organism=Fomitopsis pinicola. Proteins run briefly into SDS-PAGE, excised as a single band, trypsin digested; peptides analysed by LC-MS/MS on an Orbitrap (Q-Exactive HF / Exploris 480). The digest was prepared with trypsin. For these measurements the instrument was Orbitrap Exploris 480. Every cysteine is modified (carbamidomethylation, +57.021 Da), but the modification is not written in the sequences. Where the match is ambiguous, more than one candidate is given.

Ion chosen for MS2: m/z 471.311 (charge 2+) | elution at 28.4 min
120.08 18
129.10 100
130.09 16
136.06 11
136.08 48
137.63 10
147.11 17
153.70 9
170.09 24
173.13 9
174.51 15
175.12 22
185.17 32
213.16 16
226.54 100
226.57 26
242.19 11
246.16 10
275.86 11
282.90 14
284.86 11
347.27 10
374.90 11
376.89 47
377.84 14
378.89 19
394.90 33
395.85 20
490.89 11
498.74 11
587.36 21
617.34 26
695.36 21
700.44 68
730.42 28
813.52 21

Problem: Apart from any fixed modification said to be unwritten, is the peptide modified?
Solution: No modification to report.

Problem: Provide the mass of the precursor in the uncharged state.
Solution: 940.607 Da; that is (m/z − 1.00728) times 2.

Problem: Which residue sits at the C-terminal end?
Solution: The residue is arginine (R).

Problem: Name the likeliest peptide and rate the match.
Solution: KILVLEAR
Probability: 98%

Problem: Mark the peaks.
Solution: 175.12: y1, 242.19: b2, 246.16: y2, 587.36: y5, 700.44: y6, 813.52: y7

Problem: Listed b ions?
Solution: b2.

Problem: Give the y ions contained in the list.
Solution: y1, y2, y5, y6 and y7.

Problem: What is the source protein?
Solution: Amine oxidase domain-containing protein (FOMPIDRAFT_1046867, S8EE94, Fomitopsis schrenkii), residues 28 to 35.

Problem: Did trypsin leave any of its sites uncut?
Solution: Missed after K1; count 1.